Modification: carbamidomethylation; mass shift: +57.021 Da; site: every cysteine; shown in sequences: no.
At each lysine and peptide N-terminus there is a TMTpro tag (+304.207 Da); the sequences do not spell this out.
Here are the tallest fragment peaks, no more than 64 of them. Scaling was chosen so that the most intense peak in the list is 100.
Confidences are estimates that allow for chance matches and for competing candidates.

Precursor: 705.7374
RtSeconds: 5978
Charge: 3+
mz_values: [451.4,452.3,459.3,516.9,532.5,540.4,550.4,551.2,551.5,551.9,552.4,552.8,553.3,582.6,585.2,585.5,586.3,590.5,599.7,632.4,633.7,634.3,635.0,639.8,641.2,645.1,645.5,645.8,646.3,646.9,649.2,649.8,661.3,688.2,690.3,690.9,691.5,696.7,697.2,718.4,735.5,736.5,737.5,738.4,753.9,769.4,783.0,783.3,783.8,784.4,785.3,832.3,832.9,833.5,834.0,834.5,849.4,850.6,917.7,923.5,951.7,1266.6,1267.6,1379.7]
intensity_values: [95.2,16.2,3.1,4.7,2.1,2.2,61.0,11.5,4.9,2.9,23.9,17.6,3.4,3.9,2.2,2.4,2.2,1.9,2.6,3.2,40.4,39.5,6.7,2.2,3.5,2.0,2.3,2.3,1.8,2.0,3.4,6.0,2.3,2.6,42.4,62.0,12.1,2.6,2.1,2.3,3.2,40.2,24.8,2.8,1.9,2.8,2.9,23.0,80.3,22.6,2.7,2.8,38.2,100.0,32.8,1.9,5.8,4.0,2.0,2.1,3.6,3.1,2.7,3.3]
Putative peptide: TSDPLVDAYLWVK
Conf.: almost certain, 99%
Competing matches: nothing close
Elemental formula: C87[13C]14H157N17[15N]4O27 | Calculated mass: 2114.1909 Da | Precursor error: -0.2 ppm | Explained intensity: 56% | Backbone bonds with an ion: 7 of 12 | Source protein: Glucanase (KY5_2990c, A0A291Q8X3) | Protein positions: 300-312 | Observed mass: 2114.190 Da | Order taken from the database: T1-V6
Marked peaks: y1 = 451.4, y1 isotope = 452.3, b6 2+ = 459.3, b7 2+ = 516.9, y2-H2O = 532.5, y2 = 550.4, b8 2+ = 552.4, b9 2+ = 633.7, b10 2+ = 690.9, y3 = 736.5, y3 isotope = 737.5, b11 2+ = 783.8, b12 2+ = 832.9, y4 = 849.4, y4 isotope = 850.6, b9 = 1266.6, b9 isotope = 1267.6, b10 = 1379.7

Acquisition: Taxonomy: Streptomyces formicae. Sample conditions: material: whole-cell biomass; medium: SFM agar; time: 5 days growth. Proteolytic enzyme: trypsin. Fragmentation by CID; spectra measured on Orbitrap Eclipse. Expect fragment mass errors of up to 0.5 m/z.